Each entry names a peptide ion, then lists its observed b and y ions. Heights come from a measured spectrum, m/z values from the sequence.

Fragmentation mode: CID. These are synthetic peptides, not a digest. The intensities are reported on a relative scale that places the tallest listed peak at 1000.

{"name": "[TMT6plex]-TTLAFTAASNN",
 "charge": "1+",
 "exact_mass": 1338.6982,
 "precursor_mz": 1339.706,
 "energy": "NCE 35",
 "peaks": [
  {"mz": 432.266, "intensity": 80, "label": "b2+"},
  {"mz": 545.350, "intensity": 240, "label": "b3+"},
  {"mz": 616.387, "intensity": 520, "label": "b4+"},
  {"mz": 763.455, "intensity": 620, "label": "b5+"},
  {"mz": 864.503, "intensity": 580, "label": "b6+"},
  {"mz": 935.540, "intensity": 640, "label": "b7+"},
  {"mz": 1006.577, "intensity": 1000, "label": "b8+"},
  {"mz": 1093.609, "intensity": 360, "label": "b9+"},
  {"mz": 1207.652, "intensity": 300, "label": "b10+"}
]}

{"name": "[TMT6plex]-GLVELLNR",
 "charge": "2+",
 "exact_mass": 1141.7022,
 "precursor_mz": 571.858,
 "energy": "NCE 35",
 "peaks": [
  {"mz": 175.119, "intensity": 100, "label": "y1+"},
  {"mz": 287.192, "intensity": 110, "label": "b1+"},
  {"mz": 289.162, "intensity": 30, "label": "y2+"},
  {"mz": 372.224, "intensity": 110, "label": "y6++"},
  {"mz": 400.276, "intensity": 220, "label": "b2+"},
  {"mz": 402.246, "intensity": 50, "label": "y3+"},
  {"mz": 428.766, "intensity": 50, "label": "y7++"},
  {"mz": 499.344, "intensity": 310, "label": "b3+"},
  {"mz": 515.330, "intensity": 770, "label": "y4+"},
  {"mz": 628.387, "intensity": 1000, "label": "b4+"},
  {"mz": 644.373, "intensity": 160, "label": "y5+"},
  {"mz": 741.471, "intensity": 660, "label": "b5+"},
  {"mz": 743.441, "intensity": 230, "label": "y6+"},
  {"mz": 854.555, "intensity": 430, "label": "b6+"},
  {"mz": 856.525, "intensity": 120, "label": "y7+"},
  {"mz": 968.598, "intensity": 330, "label": "b7+"}
]}

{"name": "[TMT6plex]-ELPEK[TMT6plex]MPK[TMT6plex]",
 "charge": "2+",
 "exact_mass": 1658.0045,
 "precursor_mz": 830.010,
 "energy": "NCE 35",
 "peaks": [
  {"mz": 359.213, "intensity": 390, "label": "b1+"},
  {"mz": 376.276, "intensity": 110, "label": "y1+"},
  {"mz": 472.297, "intensity": 400, "label": "b2+"},
  {"mz": 473.328, "intensity": 550, "label": "y2+"},
  {"mz": 481.317, "intensity": 180, "label": "y4++"},
  {"mz": 528.329, "intensity": 100, "label": "b5++"},
  {"mz": 545.838, "intensity": 20, "label": "y5++"},
  {"mz": 569.350, "intensity": 20, "label": "b3+"},
  {"mz": 593.849, "intensity": 170, "label": "b6++"},
  {"mz": 594.365, "intensity": 550, "label": "y6++"},
  {"mz": 604.369, "intensity": 150, "label": "y3+"},
  {"mz": 642.375, "intensity": 40, "label": "b7++"},
  {"mz": 650.907, "intensity": 640, "label": "y7++"},
  {"mz": 698.392, "intensity": 210, "label": "b4+"},
  {"mz": 961.627, "intensity": 270, "label": "y4+"},
  {"mz": 1055.650, "intensity": 270, "label": "b5+"},
  {"mz": 1090.669, "intensity": 40, "label": "y5+"},
  {"mz": 1186.691, "intensity": 470, "label": "b6+"},
  {"mz": 1187.722, "intensity": 1000, "label": "y6+"},
  {"mz": 1283.743, "intensity": 90, "label": "b7+"},
  {"mz": 1300.806, "intensity": 200, "label": "y7+"}
]}

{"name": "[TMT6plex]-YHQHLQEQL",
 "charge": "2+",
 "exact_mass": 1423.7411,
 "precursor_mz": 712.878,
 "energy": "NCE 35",
 "peaks": [
  {"mz": 260.160, "intensity": 20, "label": "y2+"},
  {"mz": 384.206, "intensity": 50, "label": "y6++"},
  {"mz": 389.203, "intensity": 20, "label": "y3+"},
  {"mz": 393.234, "intensity": 30, "label": "b1+"},
  {"mz": 398.209, "intensity": 70, "label": "b4++"},
  {"mz": 454.751, "intensity": 70, "label": "b5++"},
  {"mz": 517.262, "intensity": 40, "label": "y4+"},
  {"mz": 518.780, "intensity": 340, "label": "b6++"},
  {"mz": 530.292, "intensity": 80, "label": "b2+"},
  {"mz": 583.301, "intensity": 360, "label": "b7++"},
  {"mz": 630.346, "intensity": 50, "label": "y5+"},
  {"mz": 647.331, "intensity": 1000, "label": "b8++"},
  {"mz": 658.351, "intensity": 160, "label": "b3+"},
  {"mz": 767.405, "intensity": 110, "label": "y6+"},
  {"mz": 795.410, "intensity": 180, "label": "b4+"},
  {"mz": 895.463, "intensity": 20, "label": "y7+"},
  {"mz": 908.494, "intensity": 270, "label": "b5+"},
  {"mz": 1032.522, "intensity": 20, "label": "y8+"},
  {"mz": 1036.553, "intensity": 110, "label": "b6+"},
  {"mz": 1165.595, "intensity": 50, "label": "b7+"}
]}

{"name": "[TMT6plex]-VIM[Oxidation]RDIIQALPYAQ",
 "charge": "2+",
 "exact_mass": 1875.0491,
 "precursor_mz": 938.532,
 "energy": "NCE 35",
 "peaks": [
  {"mz": 329.239, "intensity": 30, "label": "b1+"},
  {"mz": 381.177, "intensity": 20, "label": "y3+"},
  {"mz": 442.323, "intensity": 20, "label": "b2+"},
  {"mz": 478.230, "intensity": 760, "label": "y4+"},
  {"mz": 543.831, "intensity": 20, "label": "b7++"},
  {"mz": 591.314, "intensity": 110, "label": "y5+"},
  {"mz": 607.860, "intensity": 130, "label": "b8++"},
  {"mz": 643.379, "intensity": 360, "label": "b9++"},
  {"mz": 644.356, "intensity": 40, "label": "y11++"},
  {"mz": 662.351, "intensity": 20, "label": "y6+"},
  {"mz": 699.921, "intensity": 620, "label": "b10++"},
  {"mz": 745.459, "intensity": 20, "label": "b4+"},
  {"mz": 748.447, "intensity": 130, "label": "b11++"},
  {"mz": 790.409, "intensity": 40, "label": "y7+"},
  {"mz": 829.979, "intensity": 490, "label": "b12++"},
  {"mz": 860.486, "intensity": 130, "label": "b5+"},
  {"mz": 865.497, "intensity": 790, "label": "b13++"},
  {"mz": 903.493, "intensity": 30, "label": "y8+"},
  {"mz": 973.570, "intensity": 50, "label": "b6+"},
  {"mz": 1016.578, "intensity": 20, "label": "y9+"},
  {"mz": 1086.654, "intensity": 160, "label": "b7+"},
  {"mz": 1214.713, "intensity": 120, "label": "b8+"},
  {"mz": 1285.750, "intensity": 150, "label": "b9+"},
  {"mz": 1287.706, "intensity": 30, "label": "y11+"},
  {"mz": 1398.834, "intensity": 1000, "label": "b10+"},
  {"mz": 1434.741, "intensity": 20, "label": "y12+"},
  {"mz": 1547.825, "intensity": 30, "label": "y13+"},
  {"mz": 1658.950, "intensity": 20, "label": "b12+"},
  {"mz": 1729.987, "intensity": 10, "label": "b13+"}
]}

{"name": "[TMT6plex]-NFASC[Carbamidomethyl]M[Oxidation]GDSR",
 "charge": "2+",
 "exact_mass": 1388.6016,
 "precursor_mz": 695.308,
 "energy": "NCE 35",
 "peaks": [
  {"mz": 262.151, "intensity": 917, "label": "y2+"},
  {"mz": 491.282, "intensity": 83, "label": "b2+"},
  {"mz": 649.351, "intensity": 167, "label": "b4+"},
  {"mz": 1128.465, "intensity": 1000, "label": "b8+"}
]}

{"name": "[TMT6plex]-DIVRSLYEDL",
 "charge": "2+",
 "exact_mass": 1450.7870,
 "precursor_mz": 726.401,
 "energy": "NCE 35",
 "peaks": [
  {"mz": 345.197, "intensity": 60, "label": "b1+"},
  {"mz": 400.745, "intensity": 20, "label": "b5++"},
  {"mz": 457.287, "intensity": 20, "label": "b6++"},
  {"mz": 458.281, "intensity": 30, "label": "b2+"},
  {"mz": 539.235, "intensity": 40, "label": "y4+"},
  {"mz": 557.350, "intensity": 30, "label": "b3+"},
  {"mz": 603.340, "intensity": 200, "label": "b8++"},
  {"mz": 652.319, "intensity": 20, "label": "y5+"},
  {"mz": 660.854, "intensity": 1000, "label": "b9++"},
  {"mz": 713.451, "intensity": 10, "label": "b4+"},
  {"mz": 895.452, "intensity": 20, "label": "y7+"},
  {"mz": 913.567, "intensity": 10, "label": "b6+"},
  {"mz": 994.520, "intensity": 30, "label": "y8+"},
  {"mz": 1076.630, "intensity": 10, "label": "b7+"},
  {"mz": 1107.604, "intensity": 50, "label": "y9+"},
  {"mz": 1205.673, "intensity": 10, "label": "b8+"}
]}

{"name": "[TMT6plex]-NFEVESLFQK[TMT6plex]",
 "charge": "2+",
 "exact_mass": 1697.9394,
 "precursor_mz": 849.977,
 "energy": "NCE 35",
 "peaks": [
  {"mz": 344.213, "intensity": 280, "label": "b1+"},
  {"mz": 376.276, "intensity": 350, "label": "y1+"},
  {"mz": 490.784, "intensity": 20, "label": "y6++"},
  {"mz": 491.282, "intensity": 250, "label": "b2+"},
  {"mz": 504.334, "intensity": 310, "label": "y2+"},
  {"mz": 604.840, "intensity": 10, "label": "y8++"},
  {"mz": 620.324, "intensity": 1000, "label": "b3+"},
  {"mz": 651.403, "intensity": 690, "label": "y3+"},
  {"mz": 719.393, "intensity": 580, "label": "b4+"},
  {"mz": 764.487, "intensity": 250, "label": "y4+"},
  {"mz": 851.519, "intensity": 110, "label": "y5+"},
  {"mz": 935.467, "intensity": 300, "label": "b6+"},
  {"mz": 980.561, "intensity": 560, "label": "y6+"},
  {"mz": 1048.551, "intensity": 260, "label": "b7+"},
  {"mz": 1079.630, "intensity": 540, "label": "y7+"},
  {"mz": 1195.620, "intensity": 270, "label": "b8+"},
  {"mz": 1208.672, "intensity": 290, "label": "y8+"},
  {"mz": 1323.678, "intensity": 210, "label": "b9+"},
  {"mz": 1355.741, "intensity": 270, "label": "y9+"}
]}